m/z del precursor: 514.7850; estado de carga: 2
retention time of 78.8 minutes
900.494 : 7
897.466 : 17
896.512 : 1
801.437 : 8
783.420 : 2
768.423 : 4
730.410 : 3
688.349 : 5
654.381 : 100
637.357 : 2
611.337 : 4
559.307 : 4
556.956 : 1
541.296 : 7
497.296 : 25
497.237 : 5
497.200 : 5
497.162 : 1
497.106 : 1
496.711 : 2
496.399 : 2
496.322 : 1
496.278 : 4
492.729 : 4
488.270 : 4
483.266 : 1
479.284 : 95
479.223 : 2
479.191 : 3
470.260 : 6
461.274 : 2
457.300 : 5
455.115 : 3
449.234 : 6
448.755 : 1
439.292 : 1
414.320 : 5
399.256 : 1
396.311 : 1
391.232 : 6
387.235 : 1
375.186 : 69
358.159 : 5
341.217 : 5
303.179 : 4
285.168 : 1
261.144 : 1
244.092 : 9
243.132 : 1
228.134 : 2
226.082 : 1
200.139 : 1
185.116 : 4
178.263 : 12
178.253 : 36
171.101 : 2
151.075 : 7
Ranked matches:
1. NIIEAINEL: 0.99
Modified residues: none | Chemical formula: C45H77N11O16 | Precursor error: +0.5 ppm | Backbone bonds with an ion: 7 of 8 | Protein match: Translation initiation factor eIF2B subunit beta (EIF2B2, P49770) | Organism: Homo sapiens
Peak labels: {"261.144": "y2", "375.186": "y3", "488.270": "y4", "559.307": "y5", "688.349": "y6", "801.437": "y7", "228.134": "b2", "341.217": "b3", "470.260": "b4", "541.296": "b5", "654.381": "b6", "768.423": "b7", "897.466": "b8", "243.132": "y2-H2O", "358.159": "y3-NH3", "783.420": "y7-H2O", "896.512": "y8-H2O", "637.357": "b6-NH3", "200.139": "a2", "226.082": "internal-NE-H2O", "244.092": "internal-NE"}

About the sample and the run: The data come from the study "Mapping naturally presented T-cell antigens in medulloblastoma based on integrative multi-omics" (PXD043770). This one is from Homo sapiens. Conditions of this sample: material: brain tumor tissue; clinical group: medulloblastoma; extract: HLA class I immunoprecipitation (W6/32). No protease digestion was performed before the peptides were measured. Instrument: Orbitrap Fusion Lumos (fragmentation by CID).